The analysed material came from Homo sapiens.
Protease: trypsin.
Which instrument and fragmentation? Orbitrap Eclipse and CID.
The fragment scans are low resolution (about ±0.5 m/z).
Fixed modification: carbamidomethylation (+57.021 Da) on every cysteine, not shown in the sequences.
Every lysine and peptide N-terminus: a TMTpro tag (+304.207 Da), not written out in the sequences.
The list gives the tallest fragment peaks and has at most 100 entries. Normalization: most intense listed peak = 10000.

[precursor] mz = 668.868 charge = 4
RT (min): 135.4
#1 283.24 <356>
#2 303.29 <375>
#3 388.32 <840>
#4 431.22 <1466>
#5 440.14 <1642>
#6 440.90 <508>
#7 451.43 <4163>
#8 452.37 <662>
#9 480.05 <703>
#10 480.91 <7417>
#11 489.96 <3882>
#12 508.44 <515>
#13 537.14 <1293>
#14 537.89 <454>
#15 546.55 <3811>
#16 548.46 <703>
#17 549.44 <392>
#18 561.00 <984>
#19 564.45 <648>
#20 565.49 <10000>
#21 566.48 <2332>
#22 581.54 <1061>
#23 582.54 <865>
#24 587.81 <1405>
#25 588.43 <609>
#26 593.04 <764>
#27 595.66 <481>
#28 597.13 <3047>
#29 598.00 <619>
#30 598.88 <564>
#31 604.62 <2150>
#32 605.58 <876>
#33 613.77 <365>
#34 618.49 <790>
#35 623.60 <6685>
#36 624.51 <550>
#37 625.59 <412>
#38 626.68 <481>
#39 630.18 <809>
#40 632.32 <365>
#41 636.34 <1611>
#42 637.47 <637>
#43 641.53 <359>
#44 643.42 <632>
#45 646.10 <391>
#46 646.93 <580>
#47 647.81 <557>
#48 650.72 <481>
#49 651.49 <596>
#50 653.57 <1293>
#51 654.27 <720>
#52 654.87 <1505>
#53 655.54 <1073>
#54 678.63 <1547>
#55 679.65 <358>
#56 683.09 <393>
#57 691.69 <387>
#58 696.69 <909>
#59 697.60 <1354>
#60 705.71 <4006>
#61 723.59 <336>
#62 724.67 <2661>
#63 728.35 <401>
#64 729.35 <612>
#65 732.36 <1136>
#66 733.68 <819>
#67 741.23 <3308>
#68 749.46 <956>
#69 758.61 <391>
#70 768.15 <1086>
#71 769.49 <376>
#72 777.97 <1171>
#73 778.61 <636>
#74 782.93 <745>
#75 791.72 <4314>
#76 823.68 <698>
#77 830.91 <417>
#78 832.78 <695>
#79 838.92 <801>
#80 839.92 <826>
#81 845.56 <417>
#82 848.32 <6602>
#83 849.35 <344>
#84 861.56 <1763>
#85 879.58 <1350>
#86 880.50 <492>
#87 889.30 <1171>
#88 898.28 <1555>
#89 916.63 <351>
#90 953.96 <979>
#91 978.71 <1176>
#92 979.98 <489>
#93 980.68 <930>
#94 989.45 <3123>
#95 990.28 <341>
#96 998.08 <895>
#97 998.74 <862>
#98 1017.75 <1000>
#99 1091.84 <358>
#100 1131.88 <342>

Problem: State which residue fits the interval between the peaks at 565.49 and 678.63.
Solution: Gap of 113.14 observed, consistent with residue mass 113.08 for leucine or isoleucine (L/I).

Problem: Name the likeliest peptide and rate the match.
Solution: ETEGGTVLTATTSELEAINK
Reliability: 99%

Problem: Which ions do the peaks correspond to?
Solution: 565.49 -> y2+ | 623.60 -> b10-H2O++ | 848.32 -> y13++ | 791.72 -> y12++ | 451.43 -> y1+ | 705.71 -> y10++ | 546.55 -> b8++ | 741.23 -> y11++ | 989.45 -> b17-H2O++ | 597.13 -> b9++ | 724.67 -> b12-H2O++ | 566.48 -> y2+ isotope | 604.62 -> y8++ | 861.56 -> b6-H2O+ or y5-NH3+ | 678.63 -> y3+ | 879.58 -> b6+ | 978.71 -> b7+ | 768.15 -> b13-H2O++ | 561.00 -> y7++ | 749.46 -> y4+ | 696.69 -> y10-H2O++ | 998.08 -> b17++ | 733.68 -> b12++ | 452.37 -> y1+ isotope | 778.61 -> b5+ | 880.50 -> b6+ isotope | 679.65 -> y3+ isotope | 1091.84 -> b8+